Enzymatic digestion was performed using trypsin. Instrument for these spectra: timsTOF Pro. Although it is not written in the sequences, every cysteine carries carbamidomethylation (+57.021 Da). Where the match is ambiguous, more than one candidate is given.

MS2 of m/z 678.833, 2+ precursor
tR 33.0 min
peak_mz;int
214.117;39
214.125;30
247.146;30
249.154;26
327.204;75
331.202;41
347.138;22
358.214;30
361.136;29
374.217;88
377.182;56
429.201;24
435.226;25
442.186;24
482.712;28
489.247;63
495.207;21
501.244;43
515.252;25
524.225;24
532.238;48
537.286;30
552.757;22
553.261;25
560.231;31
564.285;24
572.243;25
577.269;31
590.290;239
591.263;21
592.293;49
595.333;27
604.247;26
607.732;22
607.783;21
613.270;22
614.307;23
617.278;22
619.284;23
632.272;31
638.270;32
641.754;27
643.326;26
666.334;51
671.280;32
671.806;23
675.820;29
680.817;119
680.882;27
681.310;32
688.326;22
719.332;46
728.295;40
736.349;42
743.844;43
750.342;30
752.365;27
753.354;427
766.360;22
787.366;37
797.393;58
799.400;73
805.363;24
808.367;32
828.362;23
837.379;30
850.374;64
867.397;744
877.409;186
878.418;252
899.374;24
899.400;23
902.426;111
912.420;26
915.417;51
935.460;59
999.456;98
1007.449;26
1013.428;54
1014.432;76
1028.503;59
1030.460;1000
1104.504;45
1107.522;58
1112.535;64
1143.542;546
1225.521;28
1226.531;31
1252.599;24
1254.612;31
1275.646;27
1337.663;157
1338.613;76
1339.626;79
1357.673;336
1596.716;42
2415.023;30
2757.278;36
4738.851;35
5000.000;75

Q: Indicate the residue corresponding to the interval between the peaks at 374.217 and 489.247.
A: A gap of 115.030 fits aspartate (D), residue mass 115.027.

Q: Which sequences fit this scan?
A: NVIYNYTDAQR
Match confidence: firm

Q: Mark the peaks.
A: 374.217 [y_3], 489.247 [y_4], 590.290 [y_5], 753.354 [y_6], 377.182 [y_6²⁺], 867.397 [y_7], 1030.460 [y_8], 1143.542 [y_9], 214.117 [b_2], 327.204 [b_3], 850.374 [y_7-NH3], 1013.428 [y_8-NH3], 750.342 [b_6-NH3]